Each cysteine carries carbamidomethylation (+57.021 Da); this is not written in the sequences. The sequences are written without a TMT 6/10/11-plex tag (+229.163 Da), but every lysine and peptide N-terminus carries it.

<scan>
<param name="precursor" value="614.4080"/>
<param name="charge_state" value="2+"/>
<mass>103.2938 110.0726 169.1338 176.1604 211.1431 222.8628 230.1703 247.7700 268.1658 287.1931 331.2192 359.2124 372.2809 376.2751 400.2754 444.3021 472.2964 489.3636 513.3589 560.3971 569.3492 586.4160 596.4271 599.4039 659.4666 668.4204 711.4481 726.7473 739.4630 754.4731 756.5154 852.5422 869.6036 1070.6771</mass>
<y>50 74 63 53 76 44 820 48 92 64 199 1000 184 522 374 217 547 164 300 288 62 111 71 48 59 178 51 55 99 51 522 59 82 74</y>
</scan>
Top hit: ELPVAIK
Confidence: moderate
Other possibilities: EIPVAIK - very low
Mass alone cannot separate the I and L versions.
Neutral mass: 1226.801 Da
Assignments for the leading candidate: 359.2124 = b1+, 230.1703 = tag ion, 472.2964 = b2+, 376.2751 = y1+, 756.5154 = y5+, 560.3971 = y3+, 444.3021 = a2+, 331.2192 = a1+, 668.4204 = b4+, 489.3636 = y2+, 739.4630 = b5+, 268.1658 = PVA internal, 869.6036 = y6+, 211.1431 = LP internal, 569.3492 = b3+, 852.5422 = b6+, 659.4666 = y4+

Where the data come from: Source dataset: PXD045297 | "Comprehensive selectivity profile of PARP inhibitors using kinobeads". Sample organism: Homo sapiens. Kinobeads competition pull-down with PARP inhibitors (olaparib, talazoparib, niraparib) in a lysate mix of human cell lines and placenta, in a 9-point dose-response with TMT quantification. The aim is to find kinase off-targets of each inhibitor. Conditions of this sample: material: lysate mix of HEK293, K-562, HepG2 cells and placenta; method: kinobeads pull-down, TMT labelled. The digesting enzyme was trypsin.